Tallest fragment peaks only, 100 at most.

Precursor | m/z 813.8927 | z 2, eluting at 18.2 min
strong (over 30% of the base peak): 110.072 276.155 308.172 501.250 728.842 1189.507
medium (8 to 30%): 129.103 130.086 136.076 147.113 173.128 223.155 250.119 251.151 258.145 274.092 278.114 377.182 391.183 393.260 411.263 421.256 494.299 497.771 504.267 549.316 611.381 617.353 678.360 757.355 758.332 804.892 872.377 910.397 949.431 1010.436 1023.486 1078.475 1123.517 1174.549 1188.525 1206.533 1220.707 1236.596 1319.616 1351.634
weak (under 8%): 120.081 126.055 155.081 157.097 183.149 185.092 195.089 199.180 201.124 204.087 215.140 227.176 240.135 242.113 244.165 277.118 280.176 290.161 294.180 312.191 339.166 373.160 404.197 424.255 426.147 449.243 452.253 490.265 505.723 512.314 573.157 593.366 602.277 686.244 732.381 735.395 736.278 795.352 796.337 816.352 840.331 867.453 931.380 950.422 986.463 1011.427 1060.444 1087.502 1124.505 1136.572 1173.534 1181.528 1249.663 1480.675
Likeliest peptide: LGHIQEGC(cam)DILDEK - confident, 99%
Mods: carbamidomethylation on C8
Elemental formula: C68H111N19O25S
Precursor error: -0.7 ppm
Share of listed intensity explained: 60%
Cleavages seen: 12 of 13
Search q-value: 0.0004
From protein: IML2-like protein YKR018C (YKR018C, P36114)
Location: 629-642
Taxon: Saccharomyces cerevisiae
Residues the ladder does not order: G7-C8
Annotated peaks: 110.072 H immonium, 129.103 y1-18, 130.086 y1-17, 147.113 y1, 195.089 int(GH), 199.180 int(IL-28), 223.155 int(HI-28), 227.176 int(IL), 251.151 int(HI), 258.145 y2-18, 276.155 y2, 280.176 a3, 290.161 b3-18, 308.172 b3, 391.183 y3, 393.260 a4, 421.256 b4, 504.267 y4, 505.723 b9^2, 549.316 b5, 617.353 y5, 678.360 b6, 728.842 y12^2, 732.381 y6, 757.355 y13^2, 804.892 prec-18^2, 949.431 y8, 1010.436 b9, 1078.475 y9, 1123.517 b10, 1188.525 y10-18, 1189.507 y10-17, 1206.533 y10, 1236.596 b11, 1319.616 y11, 1351.634 b12, 1480.675 b13

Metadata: Origin (species): Saccharomyces cerevisiae. Recorded for this sample: material: affinity-purified protein complexes from cell lysate; medium: YPD rich medium; time: grown to OD600 1.0; extract: anti-FLAG or IgG bead affinity purification, on-bead trypsin digest. The digest was prepared with trypsin. Recorded with HCD fragmentation (instrument: Q Exactive HF).